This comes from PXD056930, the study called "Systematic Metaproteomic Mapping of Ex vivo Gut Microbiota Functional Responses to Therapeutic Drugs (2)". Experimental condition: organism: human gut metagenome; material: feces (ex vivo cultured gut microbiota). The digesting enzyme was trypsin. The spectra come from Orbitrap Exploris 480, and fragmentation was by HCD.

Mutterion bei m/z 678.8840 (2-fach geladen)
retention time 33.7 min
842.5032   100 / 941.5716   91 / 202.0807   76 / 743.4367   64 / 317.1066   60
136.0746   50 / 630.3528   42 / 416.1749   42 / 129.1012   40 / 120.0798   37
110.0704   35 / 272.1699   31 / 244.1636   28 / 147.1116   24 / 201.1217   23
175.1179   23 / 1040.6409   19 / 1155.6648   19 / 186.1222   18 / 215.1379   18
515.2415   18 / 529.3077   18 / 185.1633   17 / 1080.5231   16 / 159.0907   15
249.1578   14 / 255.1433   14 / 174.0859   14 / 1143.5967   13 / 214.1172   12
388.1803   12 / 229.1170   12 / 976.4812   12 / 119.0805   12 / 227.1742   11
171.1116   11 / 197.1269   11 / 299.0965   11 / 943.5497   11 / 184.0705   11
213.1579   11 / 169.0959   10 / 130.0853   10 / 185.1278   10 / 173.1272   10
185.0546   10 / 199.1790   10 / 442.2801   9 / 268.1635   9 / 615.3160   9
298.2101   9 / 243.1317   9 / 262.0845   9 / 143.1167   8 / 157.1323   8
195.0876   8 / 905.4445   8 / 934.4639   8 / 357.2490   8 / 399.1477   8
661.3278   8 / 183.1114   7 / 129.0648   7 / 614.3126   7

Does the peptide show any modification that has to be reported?
Modifications to report: none.

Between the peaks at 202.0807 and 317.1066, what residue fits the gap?
The peaks are 115.0259 apart, matching aspartate (D) with residue mass 115.0269.

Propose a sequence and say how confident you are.
NSDVVVITSGIPR
Confidence: 0.90
Other possibilities: none found

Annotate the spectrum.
{"y1": 175.1179, "y2": 272.1699, "y5": 529.3077, "y6": 630.3528, "y7": 743.4367, "y8": 842.5032, "y9": 941.5716, "y10": 1040.6409, "y11": 1155.6648, "b2": 202.0807, "b3": 317.1066, "b4": 416.1749, "b5": 515.2415, "b6": 614.3126, "y2-NH3": 255.1433, "b2-H2O": 184.0705, "b2-NH3": 185.0546, "b3-H2O": 299.0965, "b4-NH3": 399.1477, "a2": 174.0859, "a4": 388.1803, "int. GI-CO": 143.1167, "int. GI": 171.1116, "int. VI-CO": 185.1633, "int. IT-H2O": 197.1269, "int. VI": 213.1579, "int. IT": 215.1379, "int. GIP": 268.1635, "int. VVV": 298.2101}

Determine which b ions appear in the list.
b2, b3, b4, b5 and b6.

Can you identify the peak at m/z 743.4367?
At m/z 743.4367 the ion is y7, which denotes the last 7 residues (ITSGIPR), charge 1+.

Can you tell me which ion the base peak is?
mz=842.5032; ion=y8; description=the last 8 residues (VITSGIPR), charge 1+